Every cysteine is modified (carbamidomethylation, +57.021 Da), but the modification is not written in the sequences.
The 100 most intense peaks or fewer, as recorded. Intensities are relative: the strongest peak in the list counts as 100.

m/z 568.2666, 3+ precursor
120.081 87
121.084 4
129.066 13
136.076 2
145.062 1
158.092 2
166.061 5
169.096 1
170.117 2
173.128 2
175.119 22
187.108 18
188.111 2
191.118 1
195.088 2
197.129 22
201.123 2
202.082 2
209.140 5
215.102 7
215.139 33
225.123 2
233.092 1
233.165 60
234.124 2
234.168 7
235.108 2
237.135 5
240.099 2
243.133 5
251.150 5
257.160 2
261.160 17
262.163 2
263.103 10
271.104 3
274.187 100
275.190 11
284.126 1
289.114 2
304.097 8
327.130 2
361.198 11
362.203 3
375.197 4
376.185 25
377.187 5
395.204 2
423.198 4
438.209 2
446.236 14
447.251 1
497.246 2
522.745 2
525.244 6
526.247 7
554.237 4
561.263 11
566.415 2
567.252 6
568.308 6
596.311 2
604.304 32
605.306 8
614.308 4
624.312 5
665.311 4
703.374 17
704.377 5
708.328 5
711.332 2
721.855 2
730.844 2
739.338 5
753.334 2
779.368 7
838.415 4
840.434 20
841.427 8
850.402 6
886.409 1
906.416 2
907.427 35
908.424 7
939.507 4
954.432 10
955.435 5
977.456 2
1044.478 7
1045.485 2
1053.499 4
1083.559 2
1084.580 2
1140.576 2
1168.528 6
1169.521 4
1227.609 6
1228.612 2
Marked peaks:
y1: 175.119
y3: 375.197
y4: 446.236
y5: 561.263
y6: 708.328
y7: 779.368
y8: 850.402
y9: 907.427
y10: 1044.478
y10++: 522.745
y13++: 665.311
b2: 243.133
y1-NH3: 158.092
b2-H2O: 225.123
b9-H2O: 906.416
b10-H2O: 977.456
a2: 215.139
int MGD: 304.097
int GDIH: 423.198
imm F: 120.081
imm F M+1: 121.084
y9 M+1: 908.424
y10 M+1: 1045.485
Assignment: EIMGDIHGAAFDAAER
Posterior probability: 0.99
Mods: none
Calculated monoisotopic mass: 1701.7781 Da
Error: -0.1 ppm
Intensity explained: 33%
Precursor neutral mass: 1701.778 Da
Order not shown by the fragments: E1-I2, G4-I6, A14-E15
Looks chimeric with: LFDVSGGSVHVGGTDVR/3 at m/z 567.96, with b2 261.160, y2 274.187, b3 376.185, y6 604.304, y7 703.374, y8 840.434, y12 1140.576, y13 1227.609

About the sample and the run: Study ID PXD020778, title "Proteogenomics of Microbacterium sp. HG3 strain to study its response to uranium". The sample analysed here came from Microbacterium sp. Sample conditions: strain: HG3. Digest: trypsin. Spectrometer: Q Exactive HF.